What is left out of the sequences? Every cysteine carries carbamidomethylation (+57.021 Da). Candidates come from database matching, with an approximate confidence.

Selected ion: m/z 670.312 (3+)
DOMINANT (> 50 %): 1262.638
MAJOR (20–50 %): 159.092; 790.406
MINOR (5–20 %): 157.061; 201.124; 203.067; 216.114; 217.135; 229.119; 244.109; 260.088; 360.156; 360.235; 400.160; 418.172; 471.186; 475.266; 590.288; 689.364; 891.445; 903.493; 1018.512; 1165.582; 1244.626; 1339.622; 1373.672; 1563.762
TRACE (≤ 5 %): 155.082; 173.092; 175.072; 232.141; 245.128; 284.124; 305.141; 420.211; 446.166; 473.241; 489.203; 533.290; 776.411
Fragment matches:
232.141: y(2) +GR
360.235: y(3) +K
475.266: y(4) +D
590.288: y(5) +D
689.364: y(6) +V
790.406: y(7) +T
903.493: y(8) +L
1018.512: y(9) +D
1165.582: y(10) +F
1262.638: y(11) +P
1563.762: y(14) +ATE
203.067: b(2) +SD
260.088: b(3) +G
446.166: b(4) +W
1244.626: y(11)-H2O
1373.672: y(12)-H2O
175.072: a(2)
418.172: a(4)
155.082: internal AT-H2O
173.092: internal AT
201.124: internal TV
216.114: internal GW-CO
217.135: internal PF-CO
229.119: internal DL
244.109: internal GW
245.128: internal PF
360.156: internal PFD
473.241: internal PFDL
159.092: immonium W
Candidate: SDGWATEPFDLTVDDKGR, probability 99%
Monoisotopic mass: 2007.9174 Da; Backbone bonds with an ion: 13 of 17; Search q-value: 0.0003; From protein: Peptidase M20 dimerisation domain-containing protein (BJF96_g7025, A0A2J8DQE1); Organism: Verticillium dahliae

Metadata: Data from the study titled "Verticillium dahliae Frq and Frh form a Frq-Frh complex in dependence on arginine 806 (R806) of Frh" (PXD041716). Sampled organism(s): Verticillium dahliae JR2. Sample details: strain: JR2; material: mycelium; medium: simulated xylem medium; time: 2 days; extract: GFP pull-down eluate. Proteins were proteolysed with trypsin. Mass spectrometer: Q Exactive HF. These are deconvoluted peaks, so an ion of higher charge, the precursor included, can appear at its 1+ m/z.